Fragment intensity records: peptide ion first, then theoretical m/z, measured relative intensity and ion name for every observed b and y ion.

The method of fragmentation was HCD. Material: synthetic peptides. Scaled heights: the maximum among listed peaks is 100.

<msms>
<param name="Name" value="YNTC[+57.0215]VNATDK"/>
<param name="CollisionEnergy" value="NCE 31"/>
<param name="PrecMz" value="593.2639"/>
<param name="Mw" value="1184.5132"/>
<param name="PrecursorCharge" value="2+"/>
<mz_array>147.113 262.140 278.114 363.187 379.161 404.187 434.225 454.711 511.732 539.192 548.267 638.260 647.336 807.367 908.414 1022.457</mz_array>
<intensity_array>7.9 14.9 49.0 15.5 14.0 4.3 14.0 8.4 1.5 0.7 44.1 0.6 47.3 48.8 100.0 25.2</intensity_array>
<label>"y1" "y2" "b2" "y3" "b3" "y7(2+)" "y4" "y8(2+)" "y9(2+)" "b4" "y5" "b5" "y6" "y7" "y8" "y9"</label>
</msms>

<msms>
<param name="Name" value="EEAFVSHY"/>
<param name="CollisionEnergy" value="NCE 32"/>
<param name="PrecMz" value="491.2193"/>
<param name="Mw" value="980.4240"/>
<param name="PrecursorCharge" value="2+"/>
<mz_array>182.081 259.092 319.140 326.658 330.130 362.177 406.172 505.241 652.309 723.346 852.389</mz_array>
<intensity_array>8.2 23.7 91.9 8.9 4.8 1.9 100.0 90.6 44.7 42.7 2.6</intensity_array>
<label>"y1" "b2" "y2" "y5(2+)" "b3" "y6(2+)" "y3" "y4" "y5" "y6" "y7"</label>
</msms>

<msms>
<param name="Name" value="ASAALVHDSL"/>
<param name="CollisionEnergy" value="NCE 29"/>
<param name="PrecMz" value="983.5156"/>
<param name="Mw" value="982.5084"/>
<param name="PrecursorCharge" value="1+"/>
<mz_array>230.114 301.151 414.235 471.220 513.303 570.288 650.362 683.372 754.409 765.389 825.446 852.421</mz_array>
<intensity_array>3.4 15.7 26.9 100.0 19.3 25.3 27.1 9.3 7.3 32.6 5.7 17.0</intensity_array>
<label>"b3" "b4" "b5" "y4" "b6" "y5" "b7" "y6" "y7" "b8" "y8" "b9"</label>
</msms>

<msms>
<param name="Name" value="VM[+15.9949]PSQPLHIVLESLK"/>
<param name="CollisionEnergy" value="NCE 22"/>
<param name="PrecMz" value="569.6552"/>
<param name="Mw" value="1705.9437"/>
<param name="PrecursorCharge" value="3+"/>
<mz_array>147.113 247.111 347.229 453.729 469.787 510.271 559.254 574.856 638.885 682.401 688.424 730.927 801.508 804.445 1148.704</mz_array>
<intensity_array>0.2 18.6 0.4 1.1 0.7 0.2 0.2 0.8 0.8 1.0 0.9 100.0 0.4 0.5 1.1</intensity_array>
<label>"y1" "b2" "y3" "b8(2+)" "y8(2+)" "b9(2+)" "b5" "y10(2+)" "y11(2+)" "y12(2+)" "y6" "y13(2+)" "y7" "y14(2+)" "y10"</label>
</msms>

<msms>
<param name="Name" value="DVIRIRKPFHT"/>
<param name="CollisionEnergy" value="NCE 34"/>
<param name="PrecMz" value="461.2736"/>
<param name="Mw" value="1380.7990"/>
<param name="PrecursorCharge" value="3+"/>
<mz_array>120.066 215.103 242.648 257.124 328.187 377.240 404.193 441.288 449.767 484.288 489.814 501.246 527.817 563.348 584.359 597.372 629.341 631.878 753.473</mz_array>
<intensity_array>96.8 26.1 1.6 32.2 1.2 32.6 1.7 39.4 4.5 7.6 11.6 6.4 2.6 68.2 11.9 1.7 2.9 100.0 3.0</intensity_array>
<label>"y1" "b2" "b4(2+)" "y2" "b3" "b6(2+)" "y3" "b7(2+)" "y7(2+)" "b4" "b8(2+)" "y4" "y8(2+)" "b9(2+)" "y9(2+)" "b5" "y5" "b10(2+)" "b6"</label>
</msms>

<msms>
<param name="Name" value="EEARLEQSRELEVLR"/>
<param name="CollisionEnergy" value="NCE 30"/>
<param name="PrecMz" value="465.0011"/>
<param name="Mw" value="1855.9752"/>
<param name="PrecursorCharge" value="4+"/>
<mz_array>175.119 194.139 288.203 387.271 457.775 501.291 509.958 516.314 533.637 565.320 576.651 629.398 629.841 686.383 728.357 758.441</mz_array>
<intensity_array>28.6 1.5 33.8 42.9 4.7 49.7 33.6 17.6 79.5 100.0 25.6 5.0 23.7 16.3 6.5 4.3</intensity_array>
<label>"y1" "y3(2+)" "y2" "y3" "y7(2+)" "y8(2+)" "y12(3+)" "y4" "y13(3+)" "y9(2+)" "y14(3+)" "y5" "y10(2+)" "y11(2+)" "b6" "y6"</label>
</msms>

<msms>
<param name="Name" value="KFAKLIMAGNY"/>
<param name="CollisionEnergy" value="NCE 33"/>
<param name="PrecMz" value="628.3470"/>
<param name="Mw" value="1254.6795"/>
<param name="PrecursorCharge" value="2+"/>
<mz_array>182.081 276.171 296.124 347.208 353.146 416.759 424.183 452.278 475.303 480.789 537.810 555.223 588.387 668.307 701.471 832.511 903.548 909.486 960.570 980.523 1074.613 1127.592</mz_array>
<intensity_array>100.0 15.5 47.2 31.2 17.8 3.1 15.2 3.9 35.2 3.4 18.5 17.4 42.9 9.0 54.1 48.0 44.9 9.1 36.8 21.6 19.7 13.8</intensity_array>
<label>"y1" "b2" "y2" "b3" "y3" "b7(2+)" "y4" "b8(2+)" "b4" "b9(2+)" "b10(2+)" "y5" "b5" "y6" "b6" "b7" "b8" "y8" "b9" "y9" "b10" "y10"</label>
</msms>

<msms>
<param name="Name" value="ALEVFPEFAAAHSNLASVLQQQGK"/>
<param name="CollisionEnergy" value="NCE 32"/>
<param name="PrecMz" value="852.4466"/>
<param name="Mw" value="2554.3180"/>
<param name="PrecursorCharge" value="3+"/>
<mz_array>147.113 185.128 204.134 314.171 332.193 413.239 460.251 560.308 588.310 701.394 705.378 740.897 776.416 800.462 811.934 885.468 887.495 949.990 958.532 998.516 1072.050 1121.584 1185.659 1186.106 1272.691 1409.750 1480.787 1484.717 1551.824 1622.861 1769.929</mz_array>
<intensity_array>3.2 93.4 8.9 100.0 18.9 28.1 15.7 6.7 18.2 25.3 7.7 2.6 3.6 7.2 6.1 12.3 21.1 7.2 13.7 86.0 37.5 9.7 7.1 7.6 17.2 19.8 8.3 0.9 6.0 2.4 0.8</intensity_array>
<label>"y1" "b2" "y2" "b3" "y3" "b4" "y4" "b5" "y5" "y6" "y13(2+)" "y14(2+)" "y15(2+)" "y7" "y16(2+)" "y17(2+)" "y8" "y18(2+)" "y9" "y19(2+)" "y20(2+)" "y21(2+)" "y11" "y22(2+)" "y12" "y13" "y14" "b14" "y15" "y16" "y17"</label>
</msms>

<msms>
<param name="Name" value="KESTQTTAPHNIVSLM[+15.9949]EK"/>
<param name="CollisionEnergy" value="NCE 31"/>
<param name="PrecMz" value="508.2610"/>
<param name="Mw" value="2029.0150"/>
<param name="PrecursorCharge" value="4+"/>
<mz_array>147.113 173.092 258.145 287.645 312.157 361.181 423.191 446.225 486.254 536.275 543.784 574.283 592.311 598.289 623.307 627.829 654.831 675.331 678.353 704.365 722.375 728.877 804.423 835.459 949.502</mz_array>
<intensity_array>37.5 5.9 19.8 3.9 5.3 6.5 19.7 21.1 7.6 6.6 39.8 31.4 81.2 30.5 100.0 23.4 15.1 8.6 33.5 6.2 60.9 23.3 17.2 19.0 30.6</intensity_array>
<label>"y1" "b3(2+)" "b2" "b5(2+)" "y5(2+)" "b10(3+)" "y3" "b4" "y13(3+)" "y4" "y9(2+)" "b5" "y10(2+)" "b11(2+)" "y5" "y11(2+)" "b12(2+)" "b6" "y12(2+)" "b13(2+)" "y6" "y13(2+)" "b15(2+)" "y7" "y8"</label>
</msms>

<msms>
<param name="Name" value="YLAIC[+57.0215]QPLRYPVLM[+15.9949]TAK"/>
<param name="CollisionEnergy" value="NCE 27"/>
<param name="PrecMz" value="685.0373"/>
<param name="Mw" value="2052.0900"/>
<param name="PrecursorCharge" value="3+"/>
<mz_array>147.113 218.150 277.155 319.198 348.192 388.223 461.276 466.233 547.805 558.305 579.317 621.307 639.837 652.873 678.385 716.903 749.365 775.438 796.918 853.460 888.979 938.502 945.521 1115.603 1304.740</mz_array>
<intensity_array>1.8 1.5 30.8 2.1 15.4 0.6 1.2 1.3 0.9 0.5 1.4 0.4 0.4 8.3 0.5 4.9 0.4 2.8 32.4 23.6 100.0 1.1 8.2 0.3 1.0</intensity_array>
<label>"y1" "y2" "b2" "y3" "b3" "y7(2+)" "b4" "y4" "y9(2+)" "b9(2+)" "y5" "b5" "b10(2+)" "y11(2+)" "y6" "y12(2+)" "b6" "y7" "y13(2+)" "y14(2+)" "y15(2+)" "y8" "y16(2+)" "b9" "y11"</label>
</msms>

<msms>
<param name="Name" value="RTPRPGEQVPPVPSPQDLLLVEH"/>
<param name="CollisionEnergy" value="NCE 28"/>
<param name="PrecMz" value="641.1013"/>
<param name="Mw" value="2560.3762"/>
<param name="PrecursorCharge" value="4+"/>
<mz_array>156.077 285.119 308.167 341.189 373.540 384.188 397.717 405.891 461.746 483.766 497.272 500.276 511.281 532.293 559.807 575.809 608.333 610.356 613.655 624.335 657.867 706.394 723.440 749.910 798.436 838.467 884.486 919.979 966.525 976.521 977.518 1021.554 1063.578 1150.610 1152.621 1247.663</mz_array>
<intensity_array>9.8 5.2 0.8 2.9 6.4 4.5 0.3 1.0 6.9 0.5 8.2 0.4 41.7 33.7 2.6 1.6 5.3 5.7 0.3 10.3 100.0 0.7 3.5 29.1 0.8 6.9 0.3 2.5 2.6 0.7 1.0 0.4 7.2 1.8 0.4 4.4</intensity_array>
<label>"y1" "y2" "b8(3+)" "b9(3+)" "b10(3+)" "y3" "b7(2+)" "b11(3+)" "b8(2+)" "y8(2+)" "y4" "b14(3+)" "b9(2+)" "y9(2+)" "b10(2+)" "y10(2+)" "b11(2+)" "y5" "b17(3+)" "y11(2+)" "b12(2+)" "b13(2+)" "y6" "b14(2+)" "b15(2+)" "y7" "y16(2+)" "b17(2+)" "y8" "b18(2+)" "y18(2+)" "b9" "y9" "y10" "y21(2+)" "y11"</label>
</msms>

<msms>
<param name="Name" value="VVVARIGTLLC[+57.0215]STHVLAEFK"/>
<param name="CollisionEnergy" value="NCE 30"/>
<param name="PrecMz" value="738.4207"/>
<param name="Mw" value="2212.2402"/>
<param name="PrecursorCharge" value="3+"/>
<mz_array>147.113 199.144 294.181 298.213 398.756 422.240 423.224 455.298 472.764 494.261 511.840 516.280 525.351 596.295 607.345 652.837 706.413 754.424 796.504 803.958 843.472 860.501 896.019 909.588 944.520 958.525 960.540 1008.059 1022.672 1031.552 1034.075 1057.593 1191.583 1370.782</mz_array>
<intensity_array>40.4 39.2 100.0 5.9 3.8 16.0 9.3 8.2 4.7 18.0 5.0 5.9 6.5 20.8 24.7 7.6 22.6 43.2 13.7 44.4 23.0 26.5 24.3 31.8 9.9 16.0 69.9 45.1 22.2 22.4 9.3 10.4 20.8 6.6</intensity_array>
<label>"y1" "b2" "y2" "b3" "b8(2+)" "y7(2+)" "y3" "b9(2+)" "y8(2+)" "y4" "b10(2+)" "y9(2+)" "b5" "y10(2+)" "y5" "y11(2+)" "y6" "b14(2+)" "b8" "b15(2+)" "y7" "b16(2+)" "b17(2+)" "b9" "y8" "y17(2+)" "b18(2+)" "y18(2+)" "b10" "y9" "b19(2+)" "y19(2+)" "y10" "b13"</label>
</msms>

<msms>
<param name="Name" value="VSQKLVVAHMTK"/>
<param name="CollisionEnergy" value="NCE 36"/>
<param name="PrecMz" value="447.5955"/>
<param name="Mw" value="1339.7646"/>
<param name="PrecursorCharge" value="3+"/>
<mz_array>147.113 187.108 248.160 258.634 294.152 379.201 443.261 513.810 516.260 556.345 587.297 655.414 686.365 785.434 898.518 1026.613</mz_array>
<intensity_array>58.0 28.8 58.8 25.8 7.7 83.0 17.2 16.9 80.8 57.5 100.0 28.1 98.6 75.4 64.4 18.0</intensity_array>
<label>"y1" "b2" "y2" "y4(2+)" "y5(2+)" "y3" "b4" "y9(2+)" "y4" "b5" "y5" "b6" "y6" "y7" "y8" "y9"</label>
</msms>

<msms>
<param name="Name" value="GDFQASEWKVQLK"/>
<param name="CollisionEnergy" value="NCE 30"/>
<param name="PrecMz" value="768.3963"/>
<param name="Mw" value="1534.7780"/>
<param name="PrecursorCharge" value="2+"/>
<mz_array>147.113 260.197 320.124 388.255 448.183 487.324 509.290 519.220 608.838 615.419 682.372 801.498 930.541 1017.573 1088.610 1148.537 1216.668 1276.596</mz_array>
<intensity_array>33.3 21.2 25.8 20.7 7.1 40.7 7.1 11.3 10.3 25.5 30.8 36.2 26.2 86.7 100.0 18.9 6.9 7.4</intensity_array>
<label>"y1" "y2" "b3" "y3" "b4" "y4" "y8(2+)" "b5" "y10(2+)" "y5" "y11(2+)" "y6" "y7" "y8" "y9" "b10" "y10" "b11"</label>
</msms>